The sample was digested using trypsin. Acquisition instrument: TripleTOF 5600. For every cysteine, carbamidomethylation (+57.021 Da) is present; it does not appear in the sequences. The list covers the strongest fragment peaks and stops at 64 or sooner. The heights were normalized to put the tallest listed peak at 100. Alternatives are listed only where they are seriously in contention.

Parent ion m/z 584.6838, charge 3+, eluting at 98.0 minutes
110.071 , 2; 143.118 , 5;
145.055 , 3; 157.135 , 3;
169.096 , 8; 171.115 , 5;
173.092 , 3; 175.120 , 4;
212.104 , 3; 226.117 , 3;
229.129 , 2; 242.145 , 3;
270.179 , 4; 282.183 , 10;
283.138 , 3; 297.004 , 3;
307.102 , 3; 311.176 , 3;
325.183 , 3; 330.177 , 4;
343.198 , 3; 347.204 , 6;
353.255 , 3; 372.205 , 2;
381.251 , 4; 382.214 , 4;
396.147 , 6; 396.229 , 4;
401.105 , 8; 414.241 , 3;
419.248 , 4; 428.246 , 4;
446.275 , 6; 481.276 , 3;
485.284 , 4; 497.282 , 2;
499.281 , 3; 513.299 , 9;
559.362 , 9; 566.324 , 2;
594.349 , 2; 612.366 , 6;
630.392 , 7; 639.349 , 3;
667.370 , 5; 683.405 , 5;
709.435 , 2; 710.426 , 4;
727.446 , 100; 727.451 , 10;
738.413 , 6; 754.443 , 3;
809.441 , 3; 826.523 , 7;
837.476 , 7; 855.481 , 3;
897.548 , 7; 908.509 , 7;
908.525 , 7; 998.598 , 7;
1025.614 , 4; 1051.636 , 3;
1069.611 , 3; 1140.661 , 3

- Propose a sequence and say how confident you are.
  VAVASALAATAVPAIVTAR
Certainty: 0.99

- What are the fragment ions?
  727.446,y7
282.183,int(PAI)
559.362,y5
169.096,int(PA)
630.392,y6
908.525,b11-H2O
897.548,y9
826.523,y8
837.476,b10-H2O
998.598,y10
446.275,y4
612.366,b7
347.204,y3
143.118,a2
171.115,b2
683.405,b8
1025.614,b12
270.179,b3
710.426,y7-NH3
428.246,b5
381.251,int(VPAI)
175.120,y1
330.177,y3-NH3
499.281,b6
754.443,b9
343.198,int(ASAL)
481.276,b6-H2O
1051.636,y11-H2O
173.092,int(AT)
1140.661,y12
855.481,b10
709.435,y7-H2O
229.129,y2-NH3
594.349,b7-H2O